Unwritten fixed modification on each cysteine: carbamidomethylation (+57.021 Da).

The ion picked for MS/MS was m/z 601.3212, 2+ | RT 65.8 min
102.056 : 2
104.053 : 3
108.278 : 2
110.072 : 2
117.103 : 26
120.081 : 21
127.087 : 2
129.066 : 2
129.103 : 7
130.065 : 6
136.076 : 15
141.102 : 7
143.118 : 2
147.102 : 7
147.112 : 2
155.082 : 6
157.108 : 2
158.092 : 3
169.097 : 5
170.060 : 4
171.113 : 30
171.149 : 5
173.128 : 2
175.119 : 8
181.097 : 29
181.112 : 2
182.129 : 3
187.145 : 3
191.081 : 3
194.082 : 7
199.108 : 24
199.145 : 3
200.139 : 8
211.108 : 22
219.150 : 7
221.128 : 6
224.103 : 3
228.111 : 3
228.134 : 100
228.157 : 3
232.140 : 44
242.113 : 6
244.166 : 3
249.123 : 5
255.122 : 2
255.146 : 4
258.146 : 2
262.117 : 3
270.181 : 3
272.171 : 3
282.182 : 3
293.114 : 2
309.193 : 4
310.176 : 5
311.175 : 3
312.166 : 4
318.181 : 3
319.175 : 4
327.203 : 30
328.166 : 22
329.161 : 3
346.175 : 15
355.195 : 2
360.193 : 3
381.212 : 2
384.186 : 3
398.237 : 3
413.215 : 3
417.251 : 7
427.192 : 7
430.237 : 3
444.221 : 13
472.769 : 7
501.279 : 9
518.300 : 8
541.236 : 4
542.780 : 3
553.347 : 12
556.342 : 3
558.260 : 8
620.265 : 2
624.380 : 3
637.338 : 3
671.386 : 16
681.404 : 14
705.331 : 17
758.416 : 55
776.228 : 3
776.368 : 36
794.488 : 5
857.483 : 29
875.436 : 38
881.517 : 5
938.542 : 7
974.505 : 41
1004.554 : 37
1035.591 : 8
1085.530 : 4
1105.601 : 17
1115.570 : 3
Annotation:
imm. F: 120.081
internal VA-CO: 143.118
y1-H2O: 157.108
y1-NH3: 158.092
internal VA: 171.113
internal VV-CO: 171.149
y1: 175.119
internal VV: 199.145
a2: 200.139
b2-NH3: 211.108
b2: 228.134
y2: 232.140
internal FN: 262.117
internal VVA: 270.181
b3-H2O: 309.193
b3-NH3: 310.176
internal VAF: 318.181
b3: 327.203
internal QVVA: 398.237
internal VVAF: 417.251
y4-NH3: 427.192
y4: 444.221
y5-NH3: 541.236
y10-H2O++: 542.780
y5: 558.260
y6: 705.331
b7: 758.416
y7: 776.368
y8: 875.436
y9: 974.505
y10-NH3: 1085.530
Hits: {"VQVVAFNPDGR": "near certain, 99%"}
Formula: C53H84N16O16; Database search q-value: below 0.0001; Protein: NACHT domain-containing protein (CHLRE_17g723450v5, A0A2K3CQG1); Position in protein: 1326-1336

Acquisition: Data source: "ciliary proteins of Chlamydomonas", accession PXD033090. Source organism: Chlamydomonas reinhardtii. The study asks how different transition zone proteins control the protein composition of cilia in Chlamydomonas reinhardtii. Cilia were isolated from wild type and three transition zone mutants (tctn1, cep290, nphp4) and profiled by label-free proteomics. Conditions of this sample: strain: 21gr (CC-1690, mt+); genotype: wild type; material: cilia. Protein digestion was performed with trypsin. Fragment spectra were generated by HCD and measured on Q Exactive HF.